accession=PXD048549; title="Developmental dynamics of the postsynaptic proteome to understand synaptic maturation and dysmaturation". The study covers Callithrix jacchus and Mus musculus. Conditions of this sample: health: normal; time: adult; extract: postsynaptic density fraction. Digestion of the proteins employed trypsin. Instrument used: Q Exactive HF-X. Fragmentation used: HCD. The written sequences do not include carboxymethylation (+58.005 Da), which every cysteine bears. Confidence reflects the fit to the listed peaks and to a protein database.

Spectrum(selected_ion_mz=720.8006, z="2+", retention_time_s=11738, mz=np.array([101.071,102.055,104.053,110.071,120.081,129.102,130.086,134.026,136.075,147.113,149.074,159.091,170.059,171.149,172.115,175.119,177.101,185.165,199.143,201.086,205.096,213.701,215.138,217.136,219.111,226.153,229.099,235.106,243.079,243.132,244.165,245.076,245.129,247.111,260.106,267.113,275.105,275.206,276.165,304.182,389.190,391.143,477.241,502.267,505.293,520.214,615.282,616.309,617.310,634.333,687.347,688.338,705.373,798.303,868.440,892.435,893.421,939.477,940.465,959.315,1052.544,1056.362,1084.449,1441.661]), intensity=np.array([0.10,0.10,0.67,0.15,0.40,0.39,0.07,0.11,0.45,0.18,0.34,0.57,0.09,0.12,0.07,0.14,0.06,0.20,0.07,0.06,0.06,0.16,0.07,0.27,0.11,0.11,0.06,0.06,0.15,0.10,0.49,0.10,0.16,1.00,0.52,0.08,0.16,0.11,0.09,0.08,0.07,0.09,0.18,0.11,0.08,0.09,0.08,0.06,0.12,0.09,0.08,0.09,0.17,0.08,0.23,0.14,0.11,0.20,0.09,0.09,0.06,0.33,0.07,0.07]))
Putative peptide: VVWPCYDSCPR (almost certain)
PTMs: only the fixed ones
Molecular formula: C63H89N15O20S2
Precursor mass error: +1.2 ppm
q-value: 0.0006
Protein: Myotubularin-related protein 5 (SBF1, U3ESJ6)
Precursor neutral mass: 1439.587 Da
Order not fixed by the main ion series: Y6-D7, S8-P10
Interpreted peaks:
Imm-Y: 136.075
Imm-W: 159.091
a2: 171.149
y1: 175.119
b2: 199.143
y6-NH3^2: 391.143
y4: 520.214
y6: 798.303
y7: 959.315
y8: 1056.362